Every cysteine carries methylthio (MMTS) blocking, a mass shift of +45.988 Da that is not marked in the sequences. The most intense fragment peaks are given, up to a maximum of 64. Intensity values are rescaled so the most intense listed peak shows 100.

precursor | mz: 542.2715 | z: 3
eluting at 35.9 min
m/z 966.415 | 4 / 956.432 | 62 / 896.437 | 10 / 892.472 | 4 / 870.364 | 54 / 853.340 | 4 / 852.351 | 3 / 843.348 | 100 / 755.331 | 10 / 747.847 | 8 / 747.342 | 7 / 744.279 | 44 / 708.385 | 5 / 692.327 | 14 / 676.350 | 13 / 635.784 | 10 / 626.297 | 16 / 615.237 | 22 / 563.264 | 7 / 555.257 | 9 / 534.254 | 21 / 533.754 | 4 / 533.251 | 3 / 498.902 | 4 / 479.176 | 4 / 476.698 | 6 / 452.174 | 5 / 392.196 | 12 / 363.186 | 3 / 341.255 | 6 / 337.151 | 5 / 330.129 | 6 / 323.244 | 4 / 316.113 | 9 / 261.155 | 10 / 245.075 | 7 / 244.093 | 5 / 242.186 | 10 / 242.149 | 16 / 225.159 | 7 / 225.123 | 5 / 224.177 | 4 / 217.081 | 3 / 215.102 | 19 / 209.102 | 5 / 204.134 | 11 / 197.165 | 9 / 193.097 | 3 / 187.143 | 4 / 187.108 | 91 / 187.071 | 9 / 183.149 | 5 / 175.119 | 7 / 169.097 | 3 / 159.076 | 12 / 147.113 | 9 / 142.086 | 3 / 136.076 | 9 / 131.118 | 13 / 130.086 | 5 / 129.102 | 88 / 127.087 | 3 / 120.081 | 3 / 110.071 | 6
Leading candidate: LQICTQHHTEAIGK (prob. 90%)
Modified residues: only the fixed ones | Share of listed intensity explained: 30% | Bond coverage: 4 of 13 | Source protein: Oxysterol-binding protein (Osbpl11, A6IRL8) | Position in protein: 161-174 | Organism: Rattus norvegicus | Precursor neutral mass: 1623.793 Da | Stretches of unproven order: L1-Q2, C4-I12
Peak annotations:
- y2-NH3, 187.108
- y1-H2O, 129.102
- b2, 242.149
- y12²⁺, 692.327
- y2, 204.134
- y11²⁺, 635.784
- y1, 147.113
- y13-NH3²⁺, 747.847
- immonium H, 110.071
- b2-NH3, 225.123
- y1-NH3, 130.086
Further peaks fit a co-eluting peptide: KLVEYCQR (2+), giving y1 175.119, b2 242.186, b3 341.255, y3 452.174, y4 615.237, y5 744.279, y6 843.348, y7 956.432

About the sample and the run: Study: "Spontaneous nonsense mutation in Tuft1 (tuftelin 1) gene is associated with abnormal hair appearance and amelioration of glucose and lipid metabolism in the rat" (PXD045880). Organism(s): Rattus norvegicus. Sample details: strain: BXH6 recombinant inbred; material: liver; genotype: Tuft1 nonsense mutant. Digested with trypsin. Acquired on Orbitrap Exploris 480 with HCD.